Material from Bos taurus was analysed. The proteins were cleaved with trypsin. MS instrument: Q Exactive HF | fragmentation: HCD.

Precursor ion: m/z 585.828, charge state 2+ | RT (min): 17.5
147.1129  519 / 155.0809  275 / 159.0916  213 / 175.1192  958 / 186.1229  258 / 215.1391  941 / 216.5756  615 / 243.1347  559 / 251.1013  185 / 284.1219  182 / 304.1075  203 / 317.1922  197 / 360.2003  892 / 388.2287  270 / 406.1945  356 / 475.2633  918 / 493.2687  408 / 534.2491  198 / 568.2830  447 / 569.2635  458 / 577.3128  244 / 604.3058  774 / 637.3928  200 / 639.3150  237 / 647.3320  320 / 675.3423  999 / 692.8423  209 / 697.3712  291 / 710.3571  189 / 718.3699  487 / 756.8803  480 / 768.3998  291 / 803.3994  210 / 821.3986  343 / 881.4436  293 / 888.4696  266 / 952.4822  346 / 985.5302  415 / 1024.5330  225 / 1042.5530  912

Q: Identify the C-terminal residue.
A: Lysine, K.

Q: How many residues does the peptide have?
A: Peptide length = 12 residues.

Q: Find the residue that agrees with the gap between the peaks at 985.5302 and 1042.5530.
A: The step is 57.0228; glycine (G) has residue mass 57.0215 and matches it.

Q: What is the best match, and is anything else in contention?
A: KGPGLAIQSGDK [0.99]

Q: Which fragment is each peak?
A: 1042.55 (y11+), 147.11 (y1+), 718.37 (y7+), 985.53 (y10+), 493.27 (y10++), 406.19 (y4+), 647.33 (y6+), 888.47 (y9+), 186.12 (b2+), 577.31 (prec-NH3++), 1024.53 (b11+), 637.39 (b7+), 534.25 (y5+)
Probable co-eluting peptide: LEQARGPEAQAESAAAR/3 at m/z 585.63, with 175.12 (y1+), 243.13 (b2+), 317.19 (y3+), 388.23 (y4+), 475.26 (y5+), 604.31 (y6+), 675.34 (y7+), 803.40 (y8+), 881.44 (b8+), 952.48 (b9+)